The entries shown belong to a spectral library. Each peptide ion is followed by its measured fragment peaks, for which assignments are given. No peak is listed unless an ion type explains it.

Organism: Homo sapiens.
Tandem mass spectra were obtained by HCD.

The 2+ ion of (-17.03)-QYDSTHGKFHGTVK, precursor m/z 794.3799
m/z 129.102 I 0.52 "y1-H2O"
m/z 130.086 I 0.27 "y1-NH3"
m/z 147.113 I 0.44 "y1"
m/z 195.087 I 0.16 "HG internal"
m/z 228.171 I 0.08 "y2-H2O"
m/z 239.114 I 0.12 "TH internal"
m/z 246.181 I 0.31 "y2"
m/z 247.107 I 0.24 "a2"
m/z 275.102 I 0.29 "b2"
m/z 285.135 I 0.08 "FH internal"
m/z 296.135 I 0.13 "THG internal"
m/z 323.183 I 0.11 "HGK internal"
m/z 347.229 I 0.22 "y3"
m/z 386.239 I 0.21 "y4-H2O"
m/z 390.129 I 0.40 "b3"
m/z 395.204 I 0.09 "HGTV internal"
m/z 404.250 I 0.66 "y4"
m/z 459.150 I 0.17 "b4-H2O"
m/z 470.251 I 0.11 "HGKF internal"
m/z 477.160 I 0.17 "b4"
m/z 496.775 I 0.14 "y9-H2O^2"
m/z 505.779 I 0.61 "y9^2"
m/z 523.299 I 0.12 "y5-H2O"
m/z 541.308 I 0.47 "y5"
m/z 556.303 I 0.19 "y10^2"
m/z 560.198 I 0.18 "b5-H2O"
m/z 590.816 I 0.12 "y11-H2O^2"
m/z 592.758 I 0.19 "b10^2"
m/z 599.820 I 0.21 "y11^2"
m/z 621.271 I 0.19 "b11^2"
m/z 662.786 I 0.39 "b12-H2O^2"
m/z 671.790 I 0.47 "b12^2"
m/z 687.273 I 0.45 "a6"
m/z 688.377 I 0.41 "y6"
m/z 697.256 I 0.21 "b6-H2O"
m/z 712.323 I 0.19 "b13-H2O^2"
m/z 715.267 I 0.47 "b6"
m/z 721.327 I 0.35 "b13^2"
m/z 772.290 I 0.23 "b7"
m/z 785.375 I 0.39 "precursor-H2O^2"
m/z 816.470 I 0.24 "y7"
m/z 855.482 I 0.21 "y8-H2O"
m/z 873.493 I 1.00 "y8"
m/z 900.381 I 0.29 "b8"
m/z 1010.553 I 0.40 "y9"
m/z 1019.455 I 0.08 "a9"
m/z 1029.440 I 0.36 "b9-H2O"
m/z 1047.452 I 0.11 "b9"
m/z 1156.516 I 0.16 "a10"
m/z 1184.510 I 0.22 "b10"
m/z 1241.537 I 0.09 "b11"
m/z 1324.577 I 0.12 "b12-H2O"
Certainty: 99%

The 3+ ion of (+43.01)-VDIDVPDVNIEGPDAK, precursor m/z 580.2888
m/z 129.102 I 0.78 "y1-H2O"
m/z 130.086 I 0.08 "y1-NH3"
m/z 147.112 I 0.13 "y1"
m/z 200.139 I 0.25 "y2-H2O"
m/z 201.122 I 0.13 "y2-NH3"
m/z 218.149 I 0.34 "y2"
m/z 244.128 I 0.10 "y5^2"
m/z 266.113 I 0.08 "EGP-H2O internal"
m/z 270.108 I 0.11 "GPD internal"
m/z 284.124 I 0.09 "EGP internal"
m/z 312.154 I 0.10 "DVP internal"
m/z 341.144 I 0.10 "GPDA internal"
m/z 371.191 I 0.25 "b3"
m/z 426.198 I 0.18 "PDVN internal"
m/z 430.228 I 0.13 "y4"
m/z 469.240 I 0.07 "y5-H2O"
m/z 486.218 I 1.00 "b4"
m/z 487.253 I 0.50 "y5"
m/z 539.280 I 0.05 "PDVNI internal"
m/z 557.293 I 0.12 "a5"
m/z 585.286 I 0.37 "b5"
m/z 598.280 I 0.15 "y6-H2O"
m/z 616.292 I 0.43 "y6"
m/z 729.374 I 0.18 "y7"
m/z 797.367 I 0.05 "b7"
m/z 826.396 I 0.06 "y8-NH3"
m/z 843.420 I 0.18 "y8"
Certainty: 99%

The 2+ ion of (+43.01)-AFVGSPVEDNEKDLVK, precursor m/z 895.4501
m/z 120.081 I 0.55 "imm(F)"
m/z 129.102 I 0.08 "y1-H2O"
m/z 130.086 I 0.06 "y1-NH3"
m/z 147.113 I 0.13 "y1"
m/z 157.097 I 0.03 "VG internal"
m/z 169.134 I 0.10 "PV-CO internal"
m/z 197.128 I 0.06 "PV internal"
m/z 219.149 I 0.07 "FV-CO internal"
m/z 228.171 I 0.02 "y2-H2O"
m/z 229.119 I 0.02 "VE internal"
m/z 234.124 I 0.05 "a2"
m/z 244.129 I 0.04 "KD internal"
m/z 246.181 I 0.06 "y2"
m/z 247.144 I 0.04 "FV internal"
m/z 262.118 I 1.00 "b2"
m/z 266.150 I 0.02 "SPV-H2O internal"
m/z 284.160 I 0.02 "SPV internal"
m/z 304.165 I 0.07 "FVG internal"
m/z 326.171 I 0.05 "PVE internal"
m/z 333.192 I 0.08 "a3"
m/z 341.182 I 0.03 "VGSP internal"
m/z 359.120 I 0.02 "EDN internal"
m/z 359.265 I 0.05 "y3"
m/z 361.187 I 0.31 "b3"
m/z 391.197 I 0.02 "FVGS internal"
m/z 418.208 I 0.27 "b4"
m/z 441.197 I 0.07 "PVED internal"
m/z 456.280 I 0.03 "y4-H2O"
m/z 474.292 I 0.05 "y4"
m/z 487.226 I 0.02 "b5-H2O"
m/z 488.162 I 0.02 "EDNE internal"
m/z 594.808 I 0.03 "y10^2"
m/z 602.387 I 0.12 "y5"
m/z 634.328 I 0.02 "y11-H2O^2"
m/z 643.334 I 0.21 "y11^2"
m/z 677.847 I 0.02 "y12-H2O^2"
m/z 678.340 I 0.02 "y12-NH3^2"
m/z 684.282 I 0.08 "PVEDNE internal"
m/z 686.852 I 0.05 "y12^2"
m/z 706.356 I 0.03 "y13-H2O^2"
m/z 706.854 I 0.03 "y13-NH3^2"
m/z 731.430 I 0.03 "y6"
m/z 764.898 I 0.03 "y14^2"
m/z 845.472 I 0.12 "y7"
m/z 960.498 I 0.11 "y8"
m/z 1089.541 I 0.22 "y9"
m/z 1188.615 I 0.06 "y10"
m/z 1267.655 I 0.02 "y11-H2O"
m/z 1268.647 I 0.05 "y11-NH3"
m/z 1285.662 I 0.44 "y11"
m/z 1372.692 I 0.09 "y12"
m/z 1411.709 I 0.06 "y13-H2O"
m/z 1429.716 I 0.32 "y13"
m/z 1431.645 I 0.02 "b13"
m/z 1528.789 I 0.04 "y14"
Certainty: 99%